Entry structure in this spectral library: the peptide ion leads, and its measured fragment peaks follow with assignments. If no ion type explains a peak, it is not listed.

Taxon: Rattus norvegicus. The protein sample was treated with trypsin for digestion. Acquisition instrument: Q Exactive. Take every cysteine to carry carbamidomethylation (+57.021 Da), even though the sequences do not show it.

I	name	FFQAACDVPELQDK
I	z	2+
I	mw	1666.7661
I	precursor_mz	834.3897
729.3693; 100 "y6" | 120.0804; 78 "immonium F" | 267.1477; 56 "a2" | 423.2049; 27 "b3" | 503.2778; 26 "y4"
295.1455; 24 "b2" | 1174.5513; 22 "y10" | 276.1333; 22 "int FQ" | 1103.5143; 19 "y9" | 828.4403; 18 "y7"
1245.5957; 18 "y11" | 468.2445; 17 "int PELQ" | 200.1033; 17 "int QA" | 390.1999; 17 "y3" | 227.1029; 17 "int PE"
583.2779; 16 "int PELQD" | 262.1394; 14 "y2"
Reliability: 99%